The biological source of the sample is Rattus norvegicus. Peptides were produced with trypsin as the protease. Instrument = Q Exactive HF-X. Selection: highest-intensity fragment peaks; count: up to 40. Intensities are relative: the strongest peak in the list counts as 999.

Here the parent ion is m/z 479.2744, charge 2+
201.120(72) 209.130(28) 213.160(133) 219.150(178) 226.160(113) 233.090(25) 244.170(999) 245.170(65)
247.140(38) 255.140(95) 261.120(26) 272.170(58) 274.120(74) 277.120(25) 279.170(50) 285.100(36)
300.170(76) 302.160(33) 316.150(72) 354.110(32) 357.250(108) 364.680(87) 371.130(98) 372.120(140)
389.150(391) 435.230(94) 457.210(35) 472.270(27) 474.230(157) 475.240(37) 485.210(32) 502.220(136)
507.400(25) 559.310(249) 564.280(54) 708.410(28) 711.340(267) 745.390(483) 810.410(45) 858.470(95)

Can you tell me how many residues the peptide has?
Residue count: 8.

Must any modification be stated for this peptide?
No, none.

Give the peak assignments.
745.390 → y6
559.310 → y5
213.160 → b2
357.250 → y3
858.470 → y7
364.680 → y6-NH3^2
300.170 → internal-LW
274.120 → internal-WS
316.150 → internal-SDI

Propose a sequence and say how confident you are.
1. VLWSDIPK (prob. 0.99)